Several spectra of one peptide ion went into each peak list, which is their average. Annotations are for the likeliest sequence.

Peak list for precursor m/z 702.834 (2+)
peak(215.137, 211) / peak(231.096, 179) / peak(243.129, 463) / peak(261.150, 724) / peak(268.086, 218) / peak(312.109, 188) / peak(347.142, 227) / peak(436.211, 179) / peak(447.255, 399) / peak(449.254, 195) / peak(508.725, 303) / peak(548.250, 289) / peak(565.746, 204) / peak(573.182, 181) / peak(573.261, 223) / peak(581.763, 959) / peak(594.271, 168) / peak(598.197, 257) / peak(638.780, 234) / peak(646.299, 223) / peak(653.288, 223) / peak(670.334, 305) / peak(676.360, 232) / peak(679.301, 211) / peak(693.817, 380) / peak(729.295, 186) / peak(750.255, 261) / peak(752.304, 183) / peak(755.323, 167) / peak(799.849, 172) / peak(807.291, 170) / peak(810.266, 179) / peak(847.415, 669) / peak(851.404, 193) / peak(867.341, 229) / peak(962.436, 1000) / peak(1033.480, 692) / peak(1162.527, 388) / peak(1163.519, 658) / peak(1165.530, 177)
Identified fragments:
- 215.137: a2
- 243.129: b2
- 261.150: y2
- 447.255: y4
- 508.725: y10-NH3^2
- 573.261: y11-NH3^2
- 581.763: y11^2
- 646.299: y12^2
- 676.360: y6
- 693.817: precursor-H2O^2
- 729.295: b7
- 847.415: y8
- 962.436: y9
- 1033.480: y10
- 1162.527: y11
Match: LEEAN[+0.9840]GNTQSVNK
P(correct): 99%
Mods: deamidation on N5
Theoretical neutral mass: 1403.6529 Da
Backbone bonds with an ion: 8 of 12
Order not fixed by the main ion series: G6-N7, T8-Q9, S10-V11, N12-K13

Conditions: This one is from Zea mays. The peptide ions were fragmented by CID.